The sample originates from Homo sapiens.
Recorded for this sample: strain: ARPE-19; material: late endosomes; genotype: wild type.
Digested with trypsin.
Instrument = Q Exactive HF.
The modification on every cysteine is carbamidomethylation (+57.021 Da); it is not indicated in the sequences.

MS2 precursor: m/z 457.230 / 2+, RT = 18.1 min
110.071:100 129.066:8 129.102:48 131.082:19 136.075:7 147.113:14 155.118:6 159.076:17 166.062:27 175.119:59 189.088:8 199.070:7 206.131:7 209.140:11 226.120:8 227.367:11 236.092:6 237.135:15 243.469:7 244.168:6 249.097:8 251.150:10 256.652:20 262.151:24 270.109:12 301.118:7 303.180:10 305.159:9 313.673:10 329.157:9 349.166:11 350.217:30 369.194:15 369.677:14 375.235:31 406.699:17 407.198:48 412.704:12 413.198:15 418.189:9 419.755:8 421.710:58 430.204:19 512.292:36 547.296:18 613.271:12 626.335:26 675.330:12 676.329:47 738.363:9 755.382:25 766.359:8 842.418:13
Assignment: ASENHLSR (0.99)
Molecular formula: C36H60N14O14
Calculated monoisotopic mass: 912.4413 Da
Matched intensity: 52%
Source protein: Transmembrane 4 L6 family member 1 (TM4SF1, P30408)
Protein's organism: Homo sapiens
Observed mass: 912.445 Da
Cleavage: one end was not made by the enzyme
Fragment matches: immonium H 110.071 | y1 175.119 | y7++ 421.710 | y4 512.292 | y3 375.235 | y5 626.335 | y6 755.382 | y2 262.151 | y4++ 256.652 | a2 131.082 | b2 159.076 | y6-H2O++ 369.194 | y7-NH3++ 413.198 | y6-NH3++ 369.677 | y7 842.418 | y7-H2O++ 412.704 | int(HL) 251.150 | y5++ 313.673 | y5-NH3++ 305.159 | y6-NH3 738.363